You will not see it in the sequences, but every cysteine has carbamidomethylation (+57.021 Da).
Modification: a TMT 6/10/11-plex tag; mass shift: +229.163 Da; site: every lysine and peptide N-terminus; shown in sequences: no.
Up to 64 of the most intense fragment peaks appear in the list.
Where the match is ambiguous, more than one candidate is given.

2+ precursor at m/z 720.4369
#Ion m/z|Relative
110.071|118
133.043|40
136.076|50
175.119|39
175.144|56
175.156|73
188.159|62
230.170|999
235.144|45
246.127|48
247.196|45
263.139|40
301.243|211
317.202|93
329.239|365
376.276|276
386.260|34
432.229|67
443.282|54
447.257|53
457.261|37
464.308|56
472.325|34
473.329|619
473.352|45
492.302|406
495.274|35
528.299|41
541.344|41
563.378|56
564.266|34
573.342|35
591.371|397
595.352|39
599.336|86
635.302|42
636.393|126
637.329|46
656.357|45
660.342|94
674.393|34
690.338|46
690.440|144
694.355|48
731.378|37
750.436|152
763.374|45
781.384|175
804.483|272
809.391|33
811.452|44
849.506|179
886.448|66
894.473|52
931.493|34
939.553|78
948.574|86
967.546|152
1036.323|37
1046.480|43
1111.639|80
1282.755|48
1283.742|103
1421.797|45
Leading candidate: VYVVNYPK
Confidence: secure, 99%
PTMs: only the fixed ones | Elemental formula: C64[13C]8H112N12[15N]2O16 | Calculated monoisotopic mass: 1438.8590 Da | Mass error: +0.2 ppm | Bond coverage: 7 of 7 | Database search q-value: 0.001 | From protein: TAR DNA-binding protein 43 (Tardbp, Q921F2) | Specificity: one end was not made by the enzyme | Residues whose order the peaks leave open: none
Identified fragments: imm Y = 136.076; intact tag = 230.170; internal YV-CO = 235.144; internal YV = 263.139; a1 = 301.243; b1 = 329.239; y1 = 376.276; a2 = 464.308; y2 = 473.329; b2 = 492.302; a3 = 563.378; b3 = 591.371; y3 = 636.393; b4 = 690.440; y4 = 750.436; b5 = 804.483; y5 = 849.506; a6 = 939.553; y6 = 948.574; b6 = 967.546; y7 = 1111.639

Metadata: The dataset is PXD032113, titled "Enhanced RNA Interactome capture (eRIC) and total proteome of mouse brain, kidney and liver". The sample comes from Mus musculus. Ex vivo enhanced RNA interactome capture (eRIC) was used to define the RNA-bound proteomes of mouse brain, kidney and liver, comparing UV-crosslinked organ cryosections with non-crosslinked controls and with the total proteome input. Sample conditions: strain: C57BL/6J; genotype: wild type. The digestion used trypsin. The peptides were measured on Orbitrap Fusion Lumos.